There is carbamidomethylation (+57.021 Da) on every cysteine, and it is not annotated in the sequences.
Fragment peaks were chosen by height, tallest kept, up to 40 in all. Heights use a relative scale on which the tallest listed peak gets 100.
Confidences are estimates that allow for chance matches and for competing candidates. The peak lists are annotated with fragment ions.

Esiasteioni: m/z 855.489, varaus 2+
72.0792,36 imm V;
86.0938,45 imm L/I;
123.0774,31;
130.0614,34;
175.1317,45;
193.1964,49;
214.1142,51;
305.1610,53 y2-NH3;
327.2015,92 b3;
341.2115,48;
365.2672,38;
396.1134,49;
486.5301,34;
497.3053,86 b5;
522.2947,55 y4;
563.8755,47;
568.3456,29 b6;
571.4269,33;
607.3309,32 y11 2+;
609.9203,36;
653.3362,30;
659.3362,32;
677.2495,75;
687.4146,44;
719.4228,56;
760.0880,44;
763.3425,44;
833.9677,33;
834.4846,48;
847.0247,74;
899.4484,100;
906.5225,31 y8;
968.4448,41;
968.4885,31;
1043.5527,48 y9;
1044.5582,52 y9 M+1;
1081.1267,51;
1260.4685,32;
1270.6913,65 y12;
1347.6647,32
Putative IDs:
  (+43.01)-GILLGAVHGVVESLFR, unlikely, 35%

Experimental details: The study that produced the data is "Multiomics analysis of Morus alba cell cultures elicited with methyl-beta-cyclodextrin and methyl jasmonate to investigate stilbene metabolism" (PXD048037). Species sampled: Morus alba. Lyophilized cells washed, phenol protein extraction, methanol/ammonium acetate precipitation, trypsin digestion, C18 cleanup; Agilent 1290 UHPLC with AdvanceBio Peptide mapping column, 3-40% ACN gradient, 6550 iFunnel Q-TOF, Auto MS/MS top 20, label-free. Sample details: material: suspension culture cells; extract: total protein, phenol extraction, tryptic digest. Protease used: trypsin. Instrument used: 6550 iFunnel Q-TOF LC/MS. Fragmentation used: CID.